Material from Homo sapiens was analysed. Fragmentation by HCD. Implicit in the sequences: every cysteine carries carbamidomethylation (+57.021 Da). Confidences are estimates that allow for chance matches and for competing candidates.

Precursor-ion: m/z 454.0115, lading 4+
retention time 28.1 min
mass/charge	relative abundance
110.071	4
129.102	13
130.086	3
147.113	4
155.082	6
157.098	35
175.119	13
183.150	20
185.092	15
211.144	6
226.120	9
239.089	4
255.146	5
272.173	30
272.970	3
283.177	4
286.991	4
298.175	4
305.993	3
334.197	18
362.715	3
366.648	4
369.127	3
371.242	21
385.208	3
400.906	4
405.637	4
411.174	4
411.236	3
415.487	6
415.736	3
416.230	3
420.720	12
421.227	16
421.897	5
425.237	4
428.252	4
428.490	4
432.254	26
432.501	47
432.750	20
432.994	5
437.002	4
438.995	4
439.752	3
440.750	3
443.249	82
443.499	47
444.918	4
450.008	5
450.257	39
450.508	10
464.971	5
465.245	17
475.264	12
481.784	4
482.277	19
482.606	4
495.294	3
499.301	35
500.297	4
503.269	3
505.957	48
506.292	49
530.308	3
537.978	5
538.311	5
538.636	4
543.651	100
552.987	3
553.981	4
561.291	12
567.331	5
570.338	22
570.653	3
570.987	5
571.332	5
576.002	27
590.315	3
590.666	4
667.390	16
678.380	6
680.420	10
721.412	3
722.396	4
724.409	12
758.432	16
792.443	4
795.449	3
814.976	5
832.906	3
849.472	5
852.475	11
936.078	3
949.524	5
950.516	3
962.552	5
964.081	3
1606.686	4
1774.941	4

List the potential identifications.
SPLAGRPGKPGAGPAQVPR
Conf.: 99%

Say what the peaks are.
155.08 [int(PG)], 157.10 [a2], 175.12 [y1], 183.15 [int(PL-CO)], 185.09 [b2], 211.14 [int(PL)], 226.12 [int(PGA)], 255.15 [y2-NH3], 272.17 [y2], 283.18 [int(PGK)], 298.18 [b3], 334.20 [y6++], 371.24 [y3], 411.24 [y13+++], 432.25 [y18++++], 432.50 [y18++++ M+1], 432.75 [y18++++ M+2], 475.26 [y10++], 482.28 [y15+++], 499.30 [y4], 505.96 [y16+++], 506.29 [y16+++ M+1], 543.65 [y17+++], 570.34 [y5], 576.00 [y18+++], 667.39 [y6], 724.41 [y7], 758.43 [y16++], 795.45 [y8], 814.98 [y17++], 852.48 [y9], 949.52 [y10]